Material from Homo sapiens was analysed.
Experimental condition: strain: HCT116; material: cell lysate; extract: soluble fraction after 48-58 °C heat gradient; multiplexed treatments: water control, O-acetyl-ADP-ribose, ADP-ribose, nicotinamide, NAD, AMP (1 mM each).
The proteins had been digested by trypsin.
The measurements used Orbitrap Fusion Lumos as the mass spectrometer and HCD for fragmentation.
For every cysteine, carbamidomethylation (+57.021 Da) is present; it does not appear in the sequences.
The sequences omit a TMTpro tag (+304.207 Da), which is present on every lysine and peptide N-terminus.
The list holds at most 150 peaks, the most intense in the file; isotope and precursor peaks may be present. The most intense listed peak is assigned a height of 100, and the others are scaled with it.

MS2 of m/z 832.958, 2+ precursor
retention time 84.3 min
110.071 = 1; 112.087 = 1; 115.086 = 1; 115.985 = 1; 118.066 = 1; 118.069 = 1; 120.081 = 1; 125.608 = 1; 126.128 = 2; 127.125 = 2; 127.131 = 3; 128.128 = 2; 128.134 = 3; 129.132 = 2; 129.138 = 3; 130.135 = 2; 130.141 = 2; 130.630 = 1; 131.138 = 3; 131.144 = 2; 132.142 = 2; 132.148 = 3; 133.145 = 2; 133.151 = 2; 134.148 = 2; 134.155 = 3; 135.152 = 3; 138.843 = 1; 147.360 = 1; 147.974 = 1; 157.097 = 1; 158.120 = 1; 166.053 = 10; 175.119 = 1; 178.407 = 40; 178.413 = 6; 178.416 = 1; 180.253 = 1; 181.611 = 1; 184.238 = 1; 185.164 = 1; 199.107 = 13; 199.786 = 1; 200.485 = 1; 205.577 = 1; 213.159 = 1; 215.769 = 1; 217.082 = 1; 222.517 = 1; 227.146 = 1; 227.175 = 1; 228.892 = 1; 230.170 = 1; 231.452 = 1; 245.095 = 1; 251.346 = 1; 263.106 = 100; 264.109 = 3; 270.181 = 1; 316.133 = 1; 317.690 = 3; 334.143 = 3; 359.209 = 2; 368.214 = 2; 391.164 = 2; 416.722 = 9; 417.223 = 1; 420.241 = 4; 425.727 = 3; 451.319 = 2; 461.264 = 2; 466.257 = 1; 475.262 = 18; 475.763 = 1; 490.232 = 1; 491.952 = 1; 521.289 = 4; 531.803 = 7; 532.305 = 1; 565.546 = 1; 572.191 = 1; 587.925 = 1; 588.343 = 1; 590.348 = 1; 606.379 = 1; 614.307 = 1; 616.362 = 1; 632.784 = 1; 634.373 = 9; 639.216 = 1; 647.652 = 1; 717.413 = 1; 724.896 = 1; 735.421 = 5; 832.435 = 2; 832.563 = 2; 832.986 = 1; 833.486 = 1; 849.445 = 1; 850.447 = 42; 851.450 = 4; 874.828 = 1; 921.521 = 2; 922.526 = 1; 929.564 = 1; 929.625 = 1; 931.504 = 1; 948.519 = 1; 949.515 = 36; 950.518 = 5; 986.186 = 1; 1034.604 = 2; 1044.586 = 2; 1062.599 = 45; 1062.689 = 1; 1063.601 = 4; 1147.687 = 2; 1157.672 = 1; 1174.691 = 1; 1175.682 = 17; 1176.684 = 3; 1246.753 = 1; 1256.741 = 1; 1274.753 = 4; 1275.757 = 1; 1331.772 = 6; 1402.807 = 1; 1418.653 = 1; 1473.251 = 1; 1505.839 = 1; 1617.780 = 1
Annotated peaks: y1 +M[+15.9949] at 166.05 | y2 +P at 263.11 | y3 +A at 334.14 | y4 +G at 391.16 | y5 +V at 490.23 | b1 +D at 420.24 | b2 +T at 521.29 | b3 +I at 634.37 | b4 +T at 735.42 | b5 +D at 850.45 | b6 +V at 949.52 | b7 +L at 1062.60 | b8 +L at 1175.68 | b9 +V at 1274.75 | b10 +G at 1331.77 | b11 +A at 1402.81 | y2-64 at 199.11 | y2-18 at 245.10 | y3-18 at 316.13 | b3-18 at 616.36 | b4-18 at 717.41 | b6-18 at 931.50 | b7-18 at 1044.59 | b8-18 at 1157.67 | b9-18 at 1256.74 | a3 at 606.38 | a6 at 921.52 | a7 at 1034.60 | a8 at 1147.69 | a9 at 1246.75 | internal VG at 157.10 | internal VL-28 at 185.16 | internal VL at 213.16 | internal TD at 217.08 | internal LL at 227.18 | internal LVG at 270.18 | reporter at 126.13 | reporter at 127.13 | reporter at 127.13 | reporter at 128.13 | reporter at 128.13 | reporter at 129.13 | reporter at 129.14 | reporter at 130.14 | reporter at 130.14 | reporter at 131.14 | reporter at 131.14 | reporter at 132.14 | reporter at 132.15 | reporter at 133.15 | reporter at 133.15 | reporter at 134.15 | reporter at 134.16 | reporter at 135.15 | y2 iso1 at 264.11 | b5 iso1 at 851.45 | a6 iso1 at 922.53 | b6 iso1 at 950.52 | b7 iso1 at 1063.60 | b8 iso1 at 1176.68 | b9 iso1 at 1275.76
Rank 1: DTITDVLLVGAPM[+15.9949] - 98%
Calculated mass: 1663.9027 Da
Intensity explained: 74%
Bond coverage: 12 of 12
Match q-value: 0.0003
Protein: Integrin alpha-2 (ITGA2, P17301)
Species: Homo sapiens
Measured neutral mass: 1663.901 Da
Specificity: one end was not made by the enzyme
Order not fixed by the main ion series: none